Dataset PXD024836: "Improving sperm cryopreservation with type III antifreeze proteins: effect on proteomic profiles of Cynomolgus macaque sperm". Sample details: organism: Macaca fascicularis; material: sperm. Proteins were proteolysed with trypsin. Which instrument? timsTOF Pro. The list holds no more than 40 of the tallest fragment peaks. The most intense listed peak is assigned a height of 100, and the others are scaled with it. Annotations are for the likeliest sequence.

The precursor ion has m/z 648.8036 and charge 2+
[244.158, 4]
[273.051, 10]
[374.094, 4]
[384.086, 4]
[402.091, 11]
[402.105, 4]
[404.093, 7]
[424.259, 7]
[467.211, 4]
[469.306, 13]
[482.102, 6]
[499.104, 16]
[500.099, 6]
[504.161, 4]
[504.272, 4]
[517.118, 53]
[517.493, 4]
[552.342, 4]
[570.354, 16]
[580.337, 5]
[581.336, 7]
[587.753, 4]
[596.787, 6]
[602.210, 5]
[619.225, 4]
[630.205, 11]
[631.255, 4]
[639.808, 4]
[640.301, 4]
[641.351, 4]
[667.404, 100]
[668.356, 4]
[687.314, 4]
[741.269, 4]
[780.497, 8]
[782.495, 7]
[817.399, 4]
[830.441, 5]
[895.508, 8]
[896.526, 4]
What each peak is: 667.404 -> y6; 517.118 -> b4; 570.354 -> y5; 499.104 -> b4-H2O; 469.306 -> y4; 402.091 -> b3; 630.205 -> b5; 273.051 -> b2; 780.497 -> y7; 895.508 -> y8; 602.210 -> a5; 384.086 -> b3-H2O; 374.094 -> a3; 504.272 -> y9-NH3(2+); 552.342 -> y5-H2O
Match: C[Pyro-carbamidomethyl]EEDLPTPKPK (75%)
Precursor neutral mass: 1295.593 Da